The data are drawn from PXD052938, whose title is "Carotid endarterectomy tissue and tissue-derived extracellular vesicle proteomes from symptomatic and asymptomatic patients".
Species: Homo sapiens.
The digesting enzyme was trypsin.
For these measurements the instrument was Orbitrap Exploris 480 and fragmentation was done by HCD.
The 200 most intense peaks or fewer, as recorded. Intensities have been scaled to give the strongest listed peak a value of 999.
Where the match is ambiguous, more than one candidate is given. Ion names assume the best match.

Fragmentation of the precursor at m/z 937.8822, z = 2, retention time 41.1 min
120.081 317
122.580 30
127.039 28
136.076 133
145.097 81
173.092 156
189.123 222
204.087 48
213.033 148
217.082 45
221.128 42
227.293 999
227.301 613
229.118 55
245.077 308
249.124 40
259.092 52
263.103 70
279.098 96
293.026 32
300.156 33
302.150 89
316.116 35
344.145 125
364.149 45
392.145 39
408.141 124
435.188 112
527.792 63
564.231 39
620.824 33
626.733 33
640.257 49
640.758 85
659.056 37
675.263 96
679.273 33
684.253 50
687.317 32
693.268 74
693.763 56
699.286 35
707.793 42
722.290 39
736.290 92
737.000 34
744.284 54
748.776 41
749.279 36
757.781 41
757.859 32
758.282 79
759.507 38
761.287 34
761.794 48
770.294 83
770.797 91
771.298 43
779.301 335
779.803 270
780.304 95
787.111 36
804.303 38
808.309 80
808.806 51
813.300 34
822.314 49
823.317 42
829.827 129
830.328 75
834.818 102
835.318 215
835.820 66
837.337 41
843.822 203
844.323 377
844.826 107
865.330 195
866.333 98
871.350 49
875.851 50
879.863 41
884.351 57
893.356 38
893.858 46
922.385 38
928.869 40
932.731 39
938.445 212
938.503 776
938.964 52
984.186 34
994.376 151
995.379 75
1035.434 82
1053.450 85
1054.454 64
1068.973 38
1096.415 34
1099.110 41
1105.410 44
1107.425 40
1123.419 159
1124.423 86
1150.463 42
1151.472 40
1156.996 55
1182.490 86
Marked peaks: 189.12 y2 +VA, 1053.45 y9, 1182.49 y10 +E, 173.09 b2 +AT, 435.19 b4 +FD, 564.23 b5 +E, 693.27 b6 +E, 822.31 b7 +E, 1035.43 b9 +GR, 1150.46 b10 +D, 640.26 b11^2+ +E, 779.30 b13^2+ +YD, 843.82 b14^2+ +E, 893.36 b15^2+ +V, 300.16 y3-H2O, 302.15 b3-H2O, 675.26 b6-H2O, 804.30 b7-H2O, 770.29 b13-H2O^2+, 834.82 b14-H2O^2+, 884.35 b15-H2O^2+, 145.10 a2, 928.87 parent-H2O^2+, 316.12 internal EEG, 344.15 internal DEV, 364.15 internal TFD, 392.15 internal FDE, 408.14 internal DEY, 120.08 immonium F, 136.08 immonium Y, 770.80 b13-H2O^2+ M+1, 771.30 b13-H2O^2+ M+2, 779.80 b13^2+ M+1, 780.30 b13^2+ M+2, 823.32 b7 M+1, 844.32 b14^2+ M+1, 844.83 b14^2+ M+2, 893.86 b15^2+ M+1, 1054.45 y9 M+1, 1151.47 b10 M+1
Rank 1: ATFDEEEGRDEYDEVA
Estimated confidence: 0.99
Modified residues: none | Precursor mass error: +0.5 ppm | Share of listed intensity explained: 38% | Source protein: Band 3 anion transport protein (SLC4A1, P02730) | Observed mass: 1873.750 Da | Peptide ends: one end was not made by the enzyme | Residues whose order the peaks leave open: A1-T2, F3-D4, G8-R9, Y12-D13